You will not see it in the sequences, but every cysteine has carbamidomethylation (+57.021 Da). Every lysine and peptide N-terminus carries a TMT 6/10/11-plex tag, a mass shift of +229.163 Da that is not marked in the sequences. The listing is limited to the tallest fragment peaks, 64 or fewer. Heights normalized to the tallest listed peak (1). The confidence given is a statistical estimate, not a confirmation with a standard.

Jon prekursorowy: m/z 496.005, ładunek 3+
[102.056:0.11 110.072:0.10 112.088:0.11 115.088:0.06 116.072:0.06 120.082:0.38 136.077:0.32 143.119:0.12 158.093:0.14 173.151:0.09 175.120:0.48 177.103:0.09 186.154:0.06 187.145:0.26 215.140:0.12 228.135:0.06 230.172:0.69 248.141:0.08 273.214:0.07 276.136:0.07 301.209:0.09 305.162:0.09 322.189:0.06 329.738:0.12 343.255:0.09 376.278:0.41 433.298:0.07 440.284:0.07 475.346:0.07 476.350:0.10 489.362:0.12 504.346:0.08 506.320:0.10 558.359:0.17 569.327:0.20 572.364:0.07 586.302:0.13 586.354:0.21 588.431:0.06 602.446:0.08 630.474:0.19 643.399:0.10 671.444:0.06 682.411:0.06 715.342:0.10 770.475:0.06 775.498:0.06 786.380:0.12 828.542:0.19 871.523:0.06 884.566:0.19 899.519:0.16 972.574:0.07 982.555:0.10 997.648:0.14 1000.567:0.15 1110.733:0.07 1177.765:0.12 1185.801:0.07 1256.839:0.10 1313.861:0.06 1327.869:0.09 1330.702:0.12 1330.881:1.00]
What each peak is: y1+ +K at 376.278; y2+ +I at 489.362; y3+ +L at 602.446; y5+ +PE at 828.542; y6+ +K at 1185.801; b1+ +A at 301.209; b2++ +K at 329.738; b4+ +PE at 884.566; b5+ +L at 997.648; b6+ +I at 1110.733; a1+ at 273.214; a2+ at 630.474; immonium E at 102.056; cleaved tag at 230.172
Sequence: AKPELIK (firm)
Intensity explained: 27% | From protein: Signal recognition particle protein (ffh, Q0K6Q5) | Location: 398-404 | Protein's organism: Cupriavidus necator | Precursor neutral mass: 1484.993 Da | Residues the ladder does not order: P3-E4

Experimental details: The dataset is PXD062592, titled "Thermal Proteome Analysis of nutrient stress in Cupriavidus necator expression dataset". Biological source: Cupriavidus necator H16. Sample conditions: strain: H16; material: cells. Digestion: trypsin. These spectra were measured on Q Exactive. The software merged each recognised isotope cluster into one peak at charge 1.